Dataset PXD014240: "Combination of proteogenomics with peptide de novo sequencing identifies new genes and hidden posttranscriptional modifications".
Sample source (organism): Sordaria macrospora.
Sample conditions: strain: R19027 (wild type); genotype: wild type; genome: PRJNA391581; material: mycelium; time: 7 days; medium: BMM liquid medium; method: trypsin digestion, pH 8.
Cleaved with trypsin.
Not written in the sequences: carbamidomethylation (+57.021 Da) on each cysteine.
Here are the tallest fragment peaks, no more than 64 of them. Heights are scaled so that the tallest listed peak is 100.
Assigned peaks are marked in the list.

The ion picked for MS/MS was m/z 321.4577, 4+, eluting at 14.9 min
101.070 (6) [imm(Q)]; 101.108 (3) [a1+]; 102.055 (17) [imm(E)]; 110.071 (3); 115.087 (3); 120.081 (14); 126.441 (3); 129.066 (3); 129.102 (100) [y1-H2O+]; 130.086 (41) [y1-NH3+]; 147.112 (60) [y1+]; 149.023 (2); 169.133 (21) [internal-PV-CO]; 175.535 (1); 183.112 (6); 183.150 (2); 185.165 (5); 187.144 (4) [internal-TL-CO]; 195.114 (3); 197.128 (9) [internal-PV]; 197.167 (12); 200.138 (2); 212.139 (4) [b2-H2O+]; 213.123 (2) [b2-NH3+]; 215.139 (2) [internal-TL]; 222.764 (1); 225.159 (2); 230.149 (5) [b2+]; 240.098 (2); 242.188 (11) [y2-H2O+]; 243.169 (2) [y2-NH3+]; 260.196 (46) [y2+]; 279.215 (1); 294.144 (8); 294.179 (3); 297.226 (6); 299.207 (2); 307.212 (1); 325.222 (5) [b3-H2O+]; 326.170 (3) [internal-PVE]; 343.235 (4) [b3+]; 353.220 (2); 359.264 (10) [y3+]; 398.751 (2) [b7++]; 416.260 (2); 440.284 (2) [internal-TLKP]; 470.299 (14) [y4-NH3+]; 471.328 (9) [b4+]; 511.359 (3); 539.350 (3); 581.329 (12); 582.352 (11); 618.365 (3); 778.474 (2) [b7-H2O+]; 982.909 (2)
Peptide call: KTLKPVEQVLK, 0.99
Calculated mass: 1281.8020 Da
Share of listed intensity explained: 76%
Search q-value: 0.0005
Protein match: Endoplasmic reticulum chaperone BiP (SMACR_06157, A0A8S8ZYZ2)
Position in protein: 347-357
Neutral mass: 1281.802 Da